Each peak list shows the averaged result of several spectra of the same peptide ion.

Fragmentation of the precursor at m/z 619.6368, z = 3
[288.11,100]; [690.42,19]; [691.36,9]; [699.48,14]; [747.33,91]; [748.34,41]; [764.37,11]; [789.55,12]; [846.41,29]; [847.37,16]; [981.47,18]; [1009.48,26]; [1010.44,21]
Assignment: SGAPM[Oxidation]EWTTVQHLDLR [0.60] / none of these [0.40]
Fragment ions:
[288.11,100] <y(2)>; [690.42,19] <y(11)-H2O++>; [691.36,9] <?>; [699.48,14] <y(11)++>; [747.33,91] <a(7)>; [748.34,41] <?>; [764.37,11] <?>; [789.55,12] <?>; [846.41,29] <?>; [847.37,16] <?>; [981.47,18] <y(8)>; [1009.48,26] <?>; [1010.44,21] <?>

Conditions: Sample: Zea mays. How were the ions fragmented? By HCD. MS2 resolution: low (0.5 m/z tolerance).